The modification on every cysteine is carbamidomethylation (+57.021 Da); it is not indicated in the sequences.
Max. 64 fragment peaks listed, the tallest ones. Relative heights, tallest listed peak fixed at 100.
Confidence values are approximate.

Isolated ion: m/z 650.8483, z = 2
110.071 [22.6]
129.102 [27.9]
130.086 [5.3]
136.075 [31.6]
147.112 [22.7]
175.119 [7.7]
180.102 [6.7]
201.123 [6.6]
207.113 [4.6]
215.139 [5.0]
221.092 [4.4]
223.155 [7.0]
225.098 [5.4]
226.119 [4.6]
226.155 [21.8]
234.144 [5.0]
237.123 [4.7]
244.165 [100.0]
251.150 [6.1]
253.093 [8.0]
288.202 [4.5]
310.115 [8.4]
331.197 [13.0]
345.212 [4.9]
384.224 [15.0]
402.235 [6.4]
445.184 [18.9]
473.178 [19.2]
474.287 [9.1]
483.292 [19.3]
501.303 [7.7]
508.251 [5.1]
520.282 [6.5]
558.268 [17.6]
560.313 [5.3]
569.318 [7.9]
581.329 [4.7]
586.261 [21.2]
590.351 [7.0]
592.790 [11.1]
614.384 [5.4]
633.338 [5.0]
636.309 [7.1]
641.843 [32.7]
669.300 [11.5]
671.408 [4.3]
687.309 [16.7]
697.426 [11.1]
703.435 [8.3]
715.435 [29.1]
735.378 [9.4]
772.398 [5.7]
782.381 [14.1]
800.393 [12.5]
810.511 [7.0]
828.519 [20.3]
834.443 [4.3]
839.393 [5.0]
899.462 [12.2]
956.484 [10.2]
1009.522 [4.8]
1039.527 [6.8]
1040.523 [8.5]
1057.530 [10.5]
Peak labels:
110.071 immonium H
129.102 y_1-H2O
130.086 y_1-NH3
136.075 immonium Y
147.112 y_1
215.139 internal LT
221.092 b_2
223.155 internal HL-CO
225.098 internal DH-CO
226.155 y_2-H2O
244.165 y_2
251.150 internal HL
253.093 internal DH
310.115 internal GDH
345.212 y_3
384.224 y_4-H2O
402.235 y_4
445.184 a_4
473.178 b_4
474.287 y_9-H2O^2
483.292 y_9^2
501.303 y_5
558.268 a_5
560.313 y_11-H2O^2
569.318 y_11^2
586.261 b_5
614.384 y_6
641.843 parent-H2O^2
669.300 b_6-H2O
687.309 b_6
697.426 y_7-H2O
715.435 y_7
772.398 a_7
782.381 b_7-H2O
800.393 b_7
810.511 y_8-H2O
828.519 y_8
899.462 b_8
956.484 b_9
1039.527 b_10-H2O
1040.523 b_10-H2O isotope
1057.530 b_10
ID: YGDHLTIVGTPK
Confidence in the match: very strong
Mods: none
Elemental formula: C59H93N15O18
Mass error: -0.2 ppm
Intensity explained: 82%
Cleavages seen: 11 of 11
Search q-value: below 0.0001
Order not shown by the fragments: none
Probable second peptide in the scan: IQEHQVVEGEVISIDKK/3 at m/z 651.02, with b_4 508.251, y_5 590.351, b_5 636.309, y_6 703.435, b_6 735.378, b_7 834.443

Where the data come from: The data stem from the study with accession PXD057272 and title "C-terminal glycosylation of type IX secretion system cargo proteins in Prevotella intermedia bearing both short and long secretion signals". Taxon: Prevotella intermedia ATCC 25611 = DSM 20706. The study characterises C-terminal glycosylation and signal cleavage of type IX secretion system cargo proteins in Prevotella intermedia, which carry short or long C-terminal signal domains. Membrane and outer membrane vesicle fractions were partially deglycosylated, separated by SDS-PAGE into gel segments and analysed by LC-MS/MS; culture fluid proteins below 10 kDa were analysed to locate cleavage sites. Recorded for this sample: strain: ATCC 25611; medium: brain-heart infusion and tryptic soy broth with hemin, vitamin K and cysteine; time: 24 h growth. The protein sample was treated with trypsin for digestion. Instrument used: Orbitrap Fusion Lumos.